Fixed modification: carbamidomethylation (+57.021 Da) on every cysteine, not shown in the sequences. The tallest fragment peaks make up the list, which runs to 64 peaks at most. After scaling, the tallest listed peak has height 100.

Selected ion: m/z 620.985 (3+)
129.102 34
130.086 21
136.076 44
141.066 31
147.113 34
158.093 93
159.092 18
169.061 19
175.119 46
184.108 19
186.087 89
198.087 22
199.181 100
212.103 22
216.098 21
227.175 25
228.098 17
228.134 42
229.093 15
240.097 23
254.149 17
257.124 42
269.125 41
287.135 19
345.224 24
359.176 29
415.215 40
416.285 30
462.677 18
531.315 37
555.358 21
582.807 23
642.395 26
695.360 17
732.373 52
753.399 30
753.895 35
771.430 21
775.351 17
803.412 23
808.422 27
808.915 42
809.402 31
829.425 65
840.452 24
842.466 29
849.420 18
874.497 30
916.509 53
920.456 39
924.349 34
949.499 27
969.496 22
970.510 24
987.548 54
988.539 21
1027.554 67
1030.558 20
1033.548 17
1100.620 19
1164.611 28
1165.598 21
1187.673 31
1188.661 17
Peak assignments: y1-18 (129.102), y1-17 (130.086), y1 (147.113), a2 (158.093), b2-17 (169.061), b2 (186.087), int ASG-18 (198.087), int ASG (216.098), b3-17 (240.097), b3 (257.124), int AASG (287.135), y4 (416.285), y5 (531.315), y7-17 (771.430), y18-18^2+ (829.425), y8-17 (842.466), b19-17^2+ (849.420), y9 (916.509), y10 (987.548), y12 (1187.673)
Top candidate: NAASGAAMSLAGAEKN[Deamidated]GLVK - 0.90
Modifications: deamidation on N16
Elemental formula: C77H133N23O28S
Calculated monoisotopic mass: 1859.9411 Da
Intensity explained: 37%
Protein's organism: Homo sapiens
Precursor neutral mass: 1859.933 Da

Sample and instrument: The material is from Homo sapiens. The sample: strain: OVISE; material: cultured cells; genotype: ARID1A mutant with tet-inducible wild-type ARID1A; treatment: vehicle (DMSO); time: 96 h; medium: RPMI 1640 with 10% fetal calf serum. Fragmented by HCD.